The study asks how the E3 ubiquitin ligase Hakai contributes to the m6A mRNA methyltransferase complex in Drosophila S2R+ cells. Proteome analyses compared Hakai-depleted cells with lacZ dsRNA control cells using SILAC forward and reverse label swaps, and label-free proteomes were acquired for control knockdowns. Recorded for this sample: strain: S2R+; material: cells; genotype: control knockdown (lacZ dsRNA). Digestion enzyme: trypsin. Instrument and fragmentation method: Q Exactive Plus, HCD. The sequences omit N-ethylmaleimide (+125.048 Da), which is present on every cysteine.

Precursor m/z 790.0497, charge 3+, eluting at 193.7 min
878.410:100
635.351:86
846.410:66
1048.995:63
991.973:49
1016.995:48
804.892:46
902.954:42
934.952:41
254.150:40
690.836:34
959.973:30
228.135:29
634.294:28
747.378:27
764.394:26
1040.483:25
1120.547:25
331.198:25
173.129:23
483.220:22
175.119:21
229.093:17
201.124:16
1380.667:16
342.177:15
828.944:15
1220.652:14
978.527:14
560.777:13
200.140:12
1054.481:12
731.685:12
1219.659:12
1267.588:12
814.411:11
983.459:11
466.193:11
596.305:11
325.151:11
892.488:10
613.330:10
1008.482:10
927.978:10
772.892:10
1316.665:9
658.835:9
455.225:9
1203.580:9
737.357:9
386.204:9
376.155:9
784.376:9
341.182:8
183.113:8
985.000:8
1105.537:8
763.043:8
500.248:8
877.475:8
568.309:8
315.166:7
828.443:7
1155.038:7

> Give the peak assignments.
y1 +R (175.119) | y5 (635.351) | y6 +E (764.394) | y7 +K (892.488) | y8 +C (1120.547) | y8^2 (560.777) | y9 +M[Oxidation] (1267.588) | y9^2 (634.294) | y10 +L (1380.667) | y10^2 (690.836) | y11^2 +I (747.378) | y12^2 +D (804.892) | y13^2 +M[Oxidation] (878.410) | y14^2 +L (934.952) | y15^2 +N (991.973) | y16^2 +N (1048.995) | y17^2 +L (1105.537) | y17^3 (737.357) | b4 (386.204) | b5 +N (500.248) | b6 +L (613.330) | y9-CH4SO (1203.580) | y10-CH4SO (1316.665) | y10-CH4SO^2 (658.835) | y12-CH4SO^2 (772.892) | y13-CH4SO^2 (846.410) | y14-CH4SO^2 (902.954) | y15-CH4SO^2 (959.973) | y15-NH3^2 (983.459) | y16-CH4SO^2 (1016.995) | y16-NH3^2 (1040.483) | b3-H2O (254.150) | b5-NH3 (483.220) | b6-NH3 (596.305) | precursor-NH3^3 (784.376) | internal SL-CO (173.129) | internal SL-H2O (183.113) | internal LN-CO (200.140) | internal SL (201.124) | internal LN (228.135) | internal NN (229.093) | internal SLN (315.166) | internal LNN (342.177) | internal LM[Oxidation]D (376.155)

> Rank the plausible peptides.
ASLNNLM[Oxidation]DILM[Oxidation]CKEPSYIR (very strong)